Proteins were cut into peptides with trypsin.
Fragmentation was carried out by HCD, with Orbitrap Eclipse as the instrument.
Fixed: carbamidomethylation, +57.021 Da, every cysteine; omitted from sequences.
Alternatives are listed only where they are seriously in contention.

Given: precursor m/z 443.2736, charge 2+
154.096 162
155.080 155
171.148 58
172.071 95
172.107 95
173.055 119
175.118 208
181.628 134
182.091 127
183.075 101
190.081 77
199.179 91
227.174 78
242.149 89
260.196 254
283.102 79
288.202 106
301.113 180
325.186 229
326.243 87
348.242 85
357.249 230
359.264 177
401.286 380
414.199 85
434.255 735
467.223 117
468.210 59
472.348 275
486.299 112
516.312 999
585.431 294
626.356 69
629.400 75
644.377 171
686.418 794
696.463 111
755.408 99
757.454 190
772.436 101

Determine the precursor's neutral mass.
884.533 Da, obtained as 2 × (m/z − 1.00728).

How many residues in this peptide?
A total of 8 residues.

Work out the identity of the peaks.
y2: 260.196
y3: 359.264
y4: 472.348
y5: 585.431
y6²⁺: 357.249
b2: 173.055
b3: 301.113
b4: 414.199
y6-NH3: 696.463
b3-H2O: 283.102
IIV internal: 326.243

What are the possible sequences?
DGQIIVLK
Assignment confidence: 99%
Probable second peptide in the scan: QAGIDLLR/2 at m/z 443.26, with y1 175.118, y2 288.202, y3 401.286, y4 516.312, y5 629.400, y6 686.418, y7 757.454